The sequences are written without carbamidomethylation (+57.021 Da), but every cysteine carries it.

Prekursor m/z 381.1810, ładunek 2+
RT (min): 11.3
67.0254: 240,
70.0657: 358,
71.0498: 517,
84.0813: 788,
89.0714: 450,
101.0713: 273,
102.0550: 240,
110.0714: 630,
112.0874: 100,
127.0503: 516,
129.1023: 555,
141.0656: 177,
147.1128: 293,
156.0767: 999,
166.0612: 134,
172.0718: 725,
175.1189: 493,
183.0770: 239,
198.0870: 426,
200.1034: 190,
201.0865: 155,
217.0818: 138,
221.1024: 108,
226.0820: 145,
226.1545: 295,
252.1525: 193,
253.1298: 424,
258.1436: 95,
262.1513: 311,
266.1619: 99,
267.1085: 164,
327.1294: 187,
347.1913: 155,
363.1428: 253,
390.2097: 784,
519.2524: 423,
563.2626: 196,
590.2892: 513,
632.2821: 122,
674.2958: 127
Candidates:
1. GNAEQSR, confident, 99%
PTMs: none | Precursor error: +1.4 ppm | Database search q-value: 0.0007 | Protein match: Antithrombin-III (SERPINC1, P41361) | Measured neutral mass: 760.347 Da
Annotation: y1 at 175.1189; y2 at 262.1513; y3 at 390.2097; y4 at 519.2524; y5 at 590.2892; b2 at 172.0718; b3-NH3 at 226.0820; imm Q at 101.0713; imm E at 102.0550; imm R-NH3 at 112.0874

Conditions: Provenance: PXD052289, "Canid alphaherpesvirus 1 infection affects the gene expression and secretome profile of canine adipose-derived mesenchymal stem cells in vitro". Taxonomy: Canis lupus familiaris. Experimental condition: material: secretome (conditioned medium) of adipose-derived mesenchymal stem cells; medium: DMEM low glucose. Enzyme used for proteolysis: trypsin. Note that the instrument was Q Exactive Plus.